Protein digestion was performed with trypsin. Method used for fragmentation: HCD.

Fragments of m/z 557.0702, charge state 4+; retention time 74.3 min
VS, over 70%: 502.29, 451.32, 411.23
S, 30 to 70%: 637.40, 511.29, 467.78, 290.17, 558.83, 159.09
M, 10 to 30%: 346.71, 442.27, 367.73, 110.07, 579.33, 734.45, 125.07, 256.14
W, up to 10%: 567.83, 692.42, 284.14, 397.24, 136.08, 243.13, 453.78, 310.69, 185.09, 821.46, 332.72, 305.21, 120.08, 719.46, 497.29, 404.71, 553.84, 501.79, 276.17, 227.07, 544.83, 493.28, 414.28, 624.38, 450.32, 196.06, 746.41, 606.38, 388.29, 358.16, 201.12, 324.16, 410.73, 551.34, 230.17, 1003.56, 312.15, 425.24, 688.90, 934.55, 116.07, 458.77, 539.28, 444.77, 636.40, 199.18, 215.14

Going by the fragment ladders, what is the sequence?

From precursor m/z 557.0702 and charge 4+, the neutral mass comes to 2224.252 Da.

Here is the y series, read from the C-terminus and starting from water plus a proton (19.018):
y1 451.32: +432.30 = K(+304.21)
y2 637.40: +186.08 = W
y3 734.45: +97.05 = P
Last y ion to whole peptide (MH+): 1490.81 = a gap (residues unknown)

With a proton (1.007) as the starting point, the b ladder from the N-terminus reads:
b1 442.27: +441.26 = H with the terminal +304.21
b2 579.33: +137.06 = H
b3 692.42: +113.09 = L/I
b4 821.46: +129.04 = E
b5 934.55: +113.09 = L/I

The complement of y 734.45 lies 557.27 from b 934.55: a gap (residues unknown)

These steps get as far as [+304.2071]-HHLEL[gap 557.27]PWK[+304.2071], leaving the gaps open. Read L as L or I.

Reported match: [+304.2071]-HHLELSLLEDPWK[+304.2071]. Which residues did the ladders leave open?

557.27 = SLLED (calculated 557.270)
Total: 2224.250 Da calculated, 2224.252 Da from the precursor.

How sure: 0.99
Fragment assignments: 451.32 is y1, 637.40 is y2, 734.45 is y3, 367.73 is y3++, 425.24 is y4++, 442.27 is b1, 579.33 is b2, 290.17 is b2++, 692.42 is b3, 346.71 is b3++, 821.46 is b4, 411.23 is b4++, 934.55 is b5, 467.78 is b5++, 511.29 is b6++, 567.83 is b7++, 624.38 is b8++, 688.90 is b9++, 746.41 is b10++, 310.69 is y2-NH3++, 458.77 is b5-H2O++, 1003.56 is b6-H2O, 502.29 is b6-H2O++, 558.83 is b7-H2O++, 414.28 is a1, 551.34 is a2, 201.12 is internal-LS, 215.14 is internal-LE-CO, 243.13 is internal-LE, 256.14 is internal-PW-CO, 284.14 is internal-PW, 358.16 is internal-LED, 493.28 is internal-HLEL, 110.07 is imm. H, 159.09 is imm. W, 305.21 is cleaved tag